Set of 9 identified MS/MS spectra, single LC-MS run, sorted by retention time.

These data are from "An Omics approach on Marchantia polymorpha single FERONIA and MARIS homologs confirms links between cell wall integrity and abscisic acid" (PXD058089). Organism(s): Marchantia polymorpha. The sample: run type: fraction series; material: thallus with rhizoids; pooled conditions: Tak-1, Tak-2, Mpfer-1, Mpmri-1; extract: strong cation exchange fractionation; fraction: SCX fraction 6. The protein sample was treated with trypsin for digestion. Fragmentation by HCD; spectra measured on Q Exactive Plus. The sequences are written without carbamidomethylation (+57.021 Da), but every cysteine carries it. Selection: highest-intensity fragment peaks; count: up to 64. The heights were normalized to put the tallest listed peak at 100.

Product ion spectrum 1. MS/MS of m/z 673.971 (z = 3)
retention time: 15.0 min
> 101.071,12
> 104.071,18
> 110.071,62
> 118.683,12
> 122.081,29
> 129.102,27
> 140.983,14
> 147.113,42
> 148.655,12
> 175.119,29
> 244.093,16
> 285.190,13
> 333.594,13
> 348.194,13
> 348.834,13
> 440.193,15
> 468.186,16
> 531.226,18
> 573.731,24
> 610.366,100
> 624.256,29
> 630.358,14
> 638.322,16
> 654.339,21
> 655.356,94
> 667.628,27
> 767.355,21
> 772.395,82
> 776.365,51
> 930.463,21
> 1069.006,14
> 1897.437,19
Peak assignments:
| m/z | ion |
|---|---|
| 147.113 | y1 +K |
| 772.395 | y8 |
| 930.463 | y10 +GT |
| 776.365 | y17++ |
| 244.093 | b2 +DQ |
| 468.186 | b4 +SH |
| 573.731 | b12++ |
| 624.256 | b13++ +T |
| 129.102 | y1-H2O |
| 767.355 | y17-H2O++ |
| 667.628 | p-H2O+++ |
| 101.071 | imm(Q) |
| 110.071 | imm(H) |
Assignment: DQSHPSAGDGHGTPANASNAK picked at isotope +1 [fairly confident]
Source protein: Uncharacterized protein (AXG93_1865s1280, A0A176WGB8)

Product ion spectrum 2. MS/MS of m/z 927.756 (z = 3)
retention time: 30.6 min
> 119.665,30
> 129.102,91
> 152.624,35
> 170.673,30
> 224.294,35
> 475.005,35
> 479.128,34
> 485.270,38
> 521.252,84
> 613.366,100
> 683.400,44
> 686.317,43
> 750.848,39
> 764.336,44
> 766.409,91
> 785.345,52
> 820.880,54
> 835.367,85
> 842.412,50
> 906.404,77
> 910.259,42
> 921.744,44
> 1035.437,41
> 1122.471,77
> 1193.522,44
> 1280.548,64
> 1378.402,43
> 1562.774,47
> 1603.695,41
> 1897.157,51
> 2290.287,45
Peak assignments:
| m/z | ion |
|---|---|
| 521.252 | y5 |
| 764.336 | y7 +DQ |
| 835.367 | y8 +A |
| 906.404 | y9 +A |
| 1035.437 | y10 +E |
| 1122.471 | y11 +S |
| 1193.522 | y12 +A |
| 1280.548 | y13 +S |
| 485.270 | b4 |
| 613.366 | b5 +K |
| 686.317 | b12++ |
| 842.412 | y9-CH4SO |
| 785.345 | b15-NH3++ |
| 820.880 | b16-NH3++ |
Assignment: KEQVKPETSNDDGASASEAADQGAAM(ox)R picked at isotope +2 [fairly confident]

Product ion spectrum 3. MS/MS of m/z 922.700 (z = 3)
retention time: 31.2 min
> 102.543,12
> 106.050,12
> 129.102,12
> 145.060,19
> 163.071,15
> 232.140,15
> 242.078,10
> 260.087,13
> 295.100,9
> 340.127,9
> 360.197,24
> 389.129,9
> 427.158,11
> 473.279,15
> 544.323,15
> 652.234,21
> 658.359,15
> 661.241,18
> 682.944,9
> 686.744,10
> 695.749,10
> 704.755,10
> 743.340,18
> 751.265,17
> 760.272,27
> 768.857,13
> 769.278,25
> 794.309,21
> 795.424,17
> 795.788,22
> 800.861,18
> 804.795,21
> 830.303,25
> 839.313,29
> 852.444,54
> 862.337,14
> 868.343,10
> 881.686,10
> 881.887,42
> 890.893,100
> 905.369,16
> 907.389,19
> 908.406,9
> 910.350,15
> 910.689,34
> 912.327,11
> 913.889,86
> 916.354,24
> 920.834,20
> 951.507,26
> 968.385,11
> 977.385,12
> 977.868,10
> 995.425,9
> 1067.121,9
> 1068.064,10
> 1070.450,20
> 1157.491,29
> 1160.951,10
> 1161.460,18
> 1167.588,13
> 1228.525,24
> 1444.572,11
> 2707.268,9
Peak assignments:
| m/z | ion |
|---|---|
| 106.050 | y1 +S |
| 163.071 | y2 +G |
| 794.309 | y8 |
| 907.389 | y9 +L |
| 1070.450 | y10 +Y |
| 1157.491 | y11 +S |
| 1228.525 | y12 +A |
| 1160.951 | y24++ |
| 977.385 | b11 |
| 661.241 | b15++ |
| 704.755 | b16++ +S |
| 769.278 | b17++ +E |
| 804.795 | b18++ +A |
| 145.060 | y2-H2O |
| 260.087 | y3-H2O |
| 389.129 | y4-H2O |
| 340.127 | b4-H2O |
| 427.158 | b5-H2O |
| 652.234 | b15-H2O++ |
| 695.749 | b16-H2O++ |
| 760.272 | b17-H2O++ |
| 795.788 | b18-H2O++ |
| 839.313 | b19-H2O++ |
| 920.834 | b20-H2O++ |
| 977.868 | b21-NH3++ |
| 916.354 | p-H2O+++ |
| 1161.460 | y24++ 13C |
Assignment: EGGNSGSGHGHGGDDSEASYLKGSDEDGS picked at isotope +1 [fairly confident]
Source protein: SS18 N-terminal domain-containing protein (AXG93_4118s1100, A0A176W0V8)

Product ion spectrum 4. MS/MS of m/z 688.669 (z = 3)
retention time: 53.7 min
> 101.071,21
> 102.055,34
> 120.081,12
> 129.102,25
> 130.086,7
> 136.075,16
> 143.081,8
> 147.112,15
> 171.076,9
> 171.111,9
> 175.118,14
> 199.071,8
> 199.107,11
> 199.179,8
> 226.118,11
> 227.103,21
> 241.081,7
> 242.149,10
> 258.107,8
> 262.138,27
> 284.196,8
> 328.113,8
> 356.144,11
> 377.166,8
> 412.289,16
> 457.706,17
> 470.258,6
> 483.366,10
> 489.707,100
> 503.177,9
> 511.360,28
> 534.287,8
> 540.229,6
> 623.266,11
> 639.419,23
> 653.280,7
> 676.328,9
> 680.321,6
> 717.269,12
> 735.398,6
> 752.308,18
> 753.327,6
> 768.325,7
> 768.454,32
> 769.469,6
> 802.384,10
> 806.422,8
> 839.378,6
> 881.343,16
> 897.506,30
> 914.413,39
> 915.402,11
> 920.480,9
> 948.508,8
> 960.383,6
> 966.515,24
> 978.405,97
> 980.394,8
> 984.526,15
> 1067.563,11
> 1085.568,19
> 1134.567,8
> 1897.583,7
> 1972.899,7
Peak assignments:
| m/z | ion |
|---|---|
| 147.112 | y1 +K |
| 262.138 | y2 +D |
| 377.166 | y3 +D |
| 623.266 | y5 +M(ox)V |
| 752.308 | y6 +E |
| 881.343 | y7 +E |
| 978.405 | y8 +P |
| 489.707 | y8++ |
| 540.229 | y9++ +T |
| 412.289 | b4 |
| 511.360 | b5 +V |
| 639.419 | b6 +Q |
| 768.454 | b7 +E |
| 897.506 | b8 +E |
| 984.526 | b9 +S |
| 1085.568 | b10 +T |
| 129.102 | y1-H2O |
| 130.086 | y1-NH3 |
| 960.383 | y8-H2O |
| 457.706 | y8-CH4SO++ |
| 966.515 | b9-H2O |
| 1067.563 | b10-H2O |
| 534.287 | b10-H2O++ |
| 483.366 | a5 |
| 171.111 | int GL |
| 199.107 | int TP |
| 227.103 | int PE |
| 258.107 | int QE |
| 284.196 | int GLL |
| 356.144 | int PEE |
| 470.258 | int LVQE |
| 503.177 | int PEEM(ox) |
| 717.269 | int PEEM(ox)VD |
| 101.071 | imm(Q) |
| 102.055 | imm(E) |
Assignment: KGLLVQEESTPEEM(ox)VDDK picked at isotope +1 [confident]

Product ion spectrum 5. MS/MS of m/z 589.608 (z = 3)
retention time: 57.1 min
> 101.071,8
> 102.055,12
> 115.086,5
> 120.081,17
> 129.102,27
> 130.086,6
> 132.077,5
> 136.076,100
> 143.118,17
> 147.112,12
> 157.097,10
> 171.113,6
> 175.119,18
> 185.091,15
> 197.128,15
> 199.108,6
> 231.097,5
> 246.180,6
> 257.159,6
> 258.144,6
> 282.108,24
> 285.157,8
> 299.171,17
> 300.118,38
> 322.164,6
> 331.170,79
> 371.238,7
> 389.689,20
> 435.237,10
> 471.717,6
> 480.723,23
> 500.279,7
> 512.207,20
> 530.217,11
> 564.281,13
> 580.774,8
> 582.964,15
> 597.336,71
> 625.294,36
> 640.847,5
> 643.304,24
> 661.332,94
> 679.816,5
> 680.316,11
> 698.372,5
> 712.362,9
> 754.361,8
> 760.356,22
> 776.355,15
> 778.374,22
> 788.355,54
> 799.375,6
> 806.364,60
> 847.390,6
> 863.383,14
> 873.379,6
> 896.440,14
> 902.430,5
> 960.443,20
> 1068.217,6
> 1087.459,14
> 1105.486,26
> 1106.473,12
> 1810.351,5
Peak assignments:
| m/z | ion |
|---|---|
| 175.119 | y1 +R |
| 435.237 | y3 +M(ox)L |
| 564.281 | y4 +E |
| 661.332 | y5 +P |
| 331.170 | y5++ |
| 776.355 | y6 +D |
| 863.383 | y7 +S |
| 960.443 | y8 +P |
| 480.723 | y8++ |
| 754.361 | y12++ |
| 530.217 | b4 |
| 643.304 | b5 +L |
| 806.364 | b6 +Y |
| 1105.486 | b9 +PSD |
| 371.238 | y3-CH4SO |
| 500.279 | y4-CH4SO |
| 597.336 | y5-CH4SO |
| 299.171 | y5-CH4SO++ |
| 322.164 | y5-H2O++ |
| 712.362 | y6-CH4SO |
| 896.440 | y8-CH4SO |
| 471.717 | y8-H2O++ |
| 1106.473 | y9-NH3 |
| 512.207 | b4-H2O |
| 625.294 | b5-H2O |
| 788.355 | b6-H2O |
| 1087.459 | b9-H2O |
| 102.055 | a1 |
| 231.097 | a2 |
| 778.374 | a6 |
| 157.097 | int PS-CO |
| 185.091 | int PS |
| 282.108 | int PSD-H2O |
| 300.118 | int PSD |
| 136.076 | imm(Y) |
Assignment: EEDRLYPSDPEM(ox)LR picked at isotope +1 [confident]

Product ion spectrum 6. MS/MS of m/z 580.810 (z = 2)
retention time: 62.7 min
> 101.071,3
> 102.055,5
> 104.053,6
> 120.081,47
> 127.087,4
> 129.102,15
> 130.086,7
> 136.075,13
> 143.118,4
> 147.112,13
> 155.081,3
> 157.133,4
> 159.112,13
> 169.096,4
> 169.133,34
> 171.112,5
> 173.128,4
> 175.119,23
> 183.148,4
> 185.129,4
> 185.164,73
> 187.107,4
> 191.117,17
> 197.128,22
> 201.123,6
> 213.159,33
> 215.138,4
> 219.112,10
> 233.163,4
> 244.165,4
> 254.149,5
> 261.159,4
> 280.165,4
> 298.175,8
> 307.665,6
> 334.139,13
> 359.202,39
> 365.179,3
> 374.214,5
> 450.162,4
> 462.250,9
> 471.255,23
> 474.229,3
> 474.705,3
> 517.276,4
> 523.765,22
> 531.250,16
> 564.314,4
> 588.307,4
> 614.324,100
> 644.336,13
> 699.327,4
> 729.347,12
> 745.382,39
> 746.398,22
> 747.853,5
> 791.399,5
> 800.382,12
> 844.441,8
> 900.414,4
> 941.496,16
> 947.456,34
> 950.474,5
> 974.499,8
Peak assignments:
| m/z | ion |
|---|---|
| 175.119 | y1 +R |
| 359.202 | y3 +PS |
| 474.229 | y4 +D |
| 531.250 | y5 +G |
| 644.336 | y6 +L |
| 745.382 | y7 +T |
| 941.496 | y9 +PV |
| 471.255 | y9++ |
| 219.112 | b2 +FA |
| 462.250 | y9-H2O++ |
| 191.117 | a2 |
| 280.165 | int PVT-H2O |
| 298.175 | int PVT |
| 120.081 | imm(F) |
Assignment: FAPVTLGDPSR picked at isotope +1 [confident]

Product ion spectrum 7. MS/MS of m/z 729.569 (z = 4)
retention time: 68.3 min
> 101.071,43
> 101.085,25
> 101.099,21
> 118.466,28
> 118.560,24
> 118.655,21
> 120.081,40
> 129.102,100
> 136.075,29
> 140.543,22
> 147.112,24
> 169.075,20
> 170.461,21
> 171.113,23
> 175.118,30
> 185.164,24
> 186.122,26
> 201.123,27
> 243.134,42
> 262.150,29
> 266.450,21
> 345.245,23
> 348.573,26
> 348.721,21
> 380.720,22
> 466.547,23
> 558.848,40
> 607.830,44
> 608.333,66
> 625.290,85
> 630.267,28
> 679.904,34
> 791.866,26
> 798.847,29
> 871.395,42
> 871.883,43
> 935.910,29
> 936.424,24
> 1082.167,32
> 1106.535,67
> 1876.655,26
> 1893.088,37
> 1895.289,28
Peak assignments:
| m/z | ion |
|---|---|
| 175.118 | y1 +R |
| 262.150 | y2 +S |
| 625.290 | y5 +SFE |
| 1106.535 | y10 |
| 871.395 | y15++ |
| 935.910 | y16++ +E |
| 186.122 | b2 +GK |
| 630.267 | b6 |
| 101.071 | imm(Q) |
| 120.081 | imm(F) |
Assignment: GKDVDDGGDGQECSMEKPGDVLSFESR picked at isotope +1 [fairly confident]

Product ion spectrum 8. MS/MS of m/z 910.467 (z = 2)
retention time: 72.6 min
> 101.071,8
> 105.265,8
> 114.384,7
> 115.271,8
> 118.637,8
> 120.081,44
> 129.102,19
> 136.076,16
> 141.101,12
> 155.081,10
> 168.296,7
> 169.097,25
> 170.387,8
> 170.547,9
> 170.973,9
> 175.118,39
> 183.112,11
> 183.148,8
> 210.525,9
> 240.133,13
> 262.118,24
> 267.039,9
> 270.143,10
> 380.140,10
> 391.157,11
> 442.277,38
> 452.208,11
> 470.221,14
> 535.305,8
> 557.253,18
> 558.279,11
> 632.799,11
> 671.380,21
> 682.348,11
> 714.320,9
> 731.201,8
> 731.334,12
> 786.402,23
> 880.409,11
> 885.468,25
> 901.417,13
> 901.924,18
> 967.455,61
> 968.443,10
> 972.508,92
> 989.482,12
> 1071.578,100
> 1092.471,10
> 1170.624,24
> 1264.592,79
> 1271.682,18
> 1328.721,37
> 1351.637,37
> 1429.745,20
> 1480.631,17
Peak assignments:
| m/z | ion |
|---|---|
| 175.118 | y1 +R |
| 442.277 | y4 +PGL |
| 671.380 | y6 +QT |
| 786.402 | y7 +D |
| 885.468 | y8 +V |
| 972.508 | y9 +S |
| 1071.578 | y10 +V |
| 1170.624 | y11 +V |
| 1271.682 | y12 +T |
| 1328.721 | y13 +G |
| 1429.745 | y14 +T |
| 262.118 | b2 +FN |
| 391.157 | b3 +E |
| 731.334 | b7-H2O |
| 155.081 | int PG |
| 101.071 | imm(Q) |
| 120.081 | imm(F) |
Assignment: FNETGTVVSVDQTPGLR [confident]
Source protein: Uncharacterized protein (AXG93_2899s1030, A0A176VDL0)

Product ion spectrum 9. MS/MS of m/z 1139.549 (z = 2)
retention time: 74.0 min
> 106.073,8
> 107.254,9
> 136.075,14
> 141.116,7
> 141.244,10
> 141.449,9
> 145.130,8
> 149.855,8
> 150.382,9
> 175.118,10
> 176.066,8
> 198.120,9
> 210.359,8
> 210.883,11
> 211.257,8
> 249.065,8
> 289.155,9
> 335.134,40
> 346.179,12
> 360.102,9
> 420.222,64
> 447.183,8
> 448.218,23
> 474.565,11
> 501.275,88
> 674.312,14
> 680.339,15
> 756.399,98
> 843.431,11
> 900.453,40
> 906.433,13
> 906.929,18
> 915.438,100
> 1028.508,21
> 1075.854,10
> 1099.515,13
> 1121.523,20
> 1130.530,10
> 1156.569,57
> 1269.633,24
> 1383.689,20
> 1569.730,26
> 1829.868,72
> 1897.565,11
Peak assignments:
| m/z | ion |
|---|---|
| 175.118 | y1 +R |
| 501.275 | y4 +PQT |
| 756.399 | y7 +PGT |
| 843.431 | y8 +S |
| 900.453 | y9 +G |
| 1028.508 | y10 +Q |
| 1156.569 | y12 +GA |
| 1269.633 | y13 +L |
| 1383.689 | y14 +N |
| 1829.868 | y18 |
| 915.438 | y18++ |
| 335.134 | b4 |
| 448.218 | b5 +L |
| 1121.523 | b11 |
| 906.433 | y18-H2O++ |
| 906.929 | y18-NH3++ |
| 420.222 | a5 |
| 1130.530 | p-NH3++ |
| 447.183 | int PYGE |
| 674.312 | int PYGENL |
| 136.075 | imm(Y) |
Assignment: GGYGLPYGENLGAQGSPGTPQTR picked at isotope +1 [confident]